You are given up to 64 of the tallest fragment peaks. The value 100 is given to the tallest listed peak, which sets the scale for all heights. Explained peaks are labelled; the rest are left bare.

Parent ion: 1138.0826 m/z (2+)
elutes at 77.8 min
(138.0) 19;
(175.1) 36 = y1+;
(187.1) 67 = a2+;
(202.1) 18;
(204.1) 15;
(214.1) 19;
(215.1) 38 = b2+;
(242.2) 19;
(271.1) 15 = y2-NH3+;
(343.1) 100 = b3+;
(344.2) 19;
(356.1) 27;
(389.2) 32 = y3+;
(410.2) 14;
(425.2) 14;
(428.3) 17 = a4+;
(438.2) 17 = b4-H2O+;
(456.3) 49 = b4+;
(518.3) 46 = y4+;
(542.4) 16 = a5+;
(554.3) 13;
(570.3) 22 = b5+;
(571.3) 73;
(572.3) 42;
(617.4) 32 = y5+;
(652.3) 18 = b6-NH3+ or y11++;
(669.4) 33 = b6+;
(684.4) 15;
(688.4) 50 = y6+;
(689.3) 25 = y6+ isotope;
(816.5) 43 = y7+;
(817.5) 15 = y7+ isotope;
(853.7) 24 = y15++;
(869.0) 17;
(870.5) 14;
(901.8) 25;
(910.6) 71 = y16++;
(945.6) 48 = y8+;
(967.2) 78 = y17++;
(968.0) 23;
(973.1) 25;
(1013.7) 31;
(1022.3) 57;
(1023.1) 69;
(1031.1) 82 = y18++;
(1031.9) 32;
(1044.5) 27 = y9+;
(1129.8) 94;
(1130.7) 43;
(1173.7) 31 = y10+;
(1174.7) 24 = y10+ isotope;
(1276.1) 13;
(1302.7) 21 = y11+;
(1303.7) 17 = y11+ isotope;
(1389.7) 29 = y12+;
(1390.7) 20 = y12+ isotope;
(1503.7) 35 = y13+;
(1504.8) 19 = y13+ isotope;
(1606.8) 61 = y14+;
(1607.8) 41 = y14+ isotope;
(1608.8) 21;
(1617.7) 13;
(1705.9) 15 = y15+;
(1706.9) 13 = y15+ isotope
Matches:
#1 TIQLNVCNSEEVEKAVETIR (confidence 99%)
Theoretical neutral mass: 2274.1526 Da
Precursor mass error: -0.8 ppm
Share of listed intensity explained: 63%
Cleavages seen: 17 of 19
Protein: D-beta-hydroxybutyrate dehydrogenase, mitochondrial (Bdh1, Q80XN0)
Position in protein: 109-128
Precursor neutral mass: 2274.151 Da
Order not shown by the fragments: T1-I2, T18-I19

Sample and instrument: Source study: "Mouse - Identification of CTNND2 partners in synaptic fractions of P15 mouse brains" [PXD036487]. This one is from Mus musculus. Experimental condition: strain: Swiss; material: brain synaptic membrane fraction; time: postnatal day 15. enzyme=trypsin. Note that the data were acquired on Orbitrap Fusion with HCD fragmentation. Low-resolution MS/MS; allow 0.5 m/z on fragment masses.